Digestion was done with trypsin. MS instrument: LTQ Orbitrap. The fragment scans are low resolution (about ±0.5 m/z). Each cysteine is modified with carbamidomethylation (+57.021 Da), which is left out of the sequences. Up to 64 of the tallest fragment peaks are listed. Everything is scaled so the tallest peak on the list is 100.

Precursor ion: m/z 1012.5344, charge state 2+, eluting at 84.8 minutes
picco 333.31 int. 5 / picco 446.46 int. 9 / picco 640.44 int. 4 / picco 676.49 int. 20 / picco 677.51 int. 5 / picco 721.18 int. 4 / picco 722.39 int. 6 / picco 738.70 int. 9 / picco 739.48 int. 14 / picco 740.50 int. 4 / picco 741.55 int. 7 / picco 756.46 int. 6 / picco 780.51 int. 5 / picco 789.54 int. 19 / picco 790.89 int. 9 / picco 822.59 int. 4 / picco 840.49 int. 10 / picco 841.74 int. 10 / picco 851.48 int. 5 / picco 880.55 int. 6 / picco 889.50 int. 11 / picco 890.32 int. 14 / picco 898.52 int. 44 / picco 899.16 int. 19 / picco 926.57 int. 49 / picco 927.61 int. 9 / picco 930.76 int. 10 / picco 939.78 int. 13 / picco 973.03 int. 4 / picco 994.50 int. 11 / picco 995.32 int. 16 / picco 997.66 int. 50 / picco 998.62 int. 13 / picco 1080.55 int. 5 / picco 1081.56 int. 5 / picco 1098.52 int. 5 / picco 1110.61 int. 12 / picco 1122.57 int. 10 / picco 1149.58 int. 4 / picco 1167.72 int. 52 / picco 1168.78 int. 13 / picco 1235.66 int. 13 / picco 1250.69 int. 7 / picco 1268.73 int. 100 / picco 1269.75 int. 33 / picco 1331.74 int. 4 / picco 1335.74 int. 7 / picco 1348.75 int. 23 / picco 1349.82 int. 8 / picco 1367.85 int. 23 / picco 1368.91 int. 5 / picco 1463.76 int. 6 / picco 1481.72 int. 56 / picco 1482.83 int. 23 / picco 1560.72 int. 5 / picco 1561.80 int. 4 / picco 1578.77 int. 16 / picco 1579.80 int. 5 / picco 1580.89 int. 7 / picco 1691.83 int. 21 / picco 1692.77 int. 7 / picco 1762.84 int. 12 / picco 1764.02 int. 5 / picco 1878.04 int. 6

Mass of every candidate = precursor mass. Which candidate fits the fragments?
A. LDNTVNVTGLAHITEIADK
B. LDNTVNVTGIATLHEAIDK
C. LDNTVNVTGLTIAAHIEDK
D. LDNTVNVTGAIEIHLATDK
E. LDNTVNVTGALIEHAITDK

LDNTVNVTGLAHITEIADK, listed as A. The b and y ion matches total 25 for A, 20 for B, 15 for C, 17 for D and 17 for E.

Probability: 99%
Peak labels: 333.31 (y3), 446.46 (y4), 640.44 (b6-NH3), 676.49 (y6), 677.51 (y6 13C), 739.48 (b7-NH3), 740.50 (b7-NH3 13C), 741.55 (y14 2+), 756.46 (b7), 789.54 (y7), 790.89 (y15 2+), 840.49 (b8-NH3), 841.74 (y16 2+), 889.50 (y17-H2O 2+), 898.52 (y17 2+), 926.57 (y8), 927.61 (y8 13C), 939.78 (b18 2+), 997.66 (y9), 998.62 (y9 13C), 1080.55 (b11-H2O), 1098.52 (b11), 1110.61 (y10), 1149.58 (y11-H2O), 1167.72 (y11), 1168.78 (y11 13C), 1235.66 (b12), 1250.69 (y12-H2O), 1268.73 (y12), 1269.75 (y12 13C), 1331.74 (b13-NH3), 1348.75 (b13), 1349.82 (b13 13C), 1367.85 (y13), 1368.91 (y13 13C), 1463.76 (y14-H2O), 1481.72 (y14), 1482.83 (y14 13C), 1560.72 (b15-H2O), 1578.77 (b15), 1579.80 (b15 13C), 1580.89 (y15), 1691.83 (b16), 1692.77 (b16 13C), 1762.84 (b17), 1764.02 (b17 13C), 1878.04 (b18)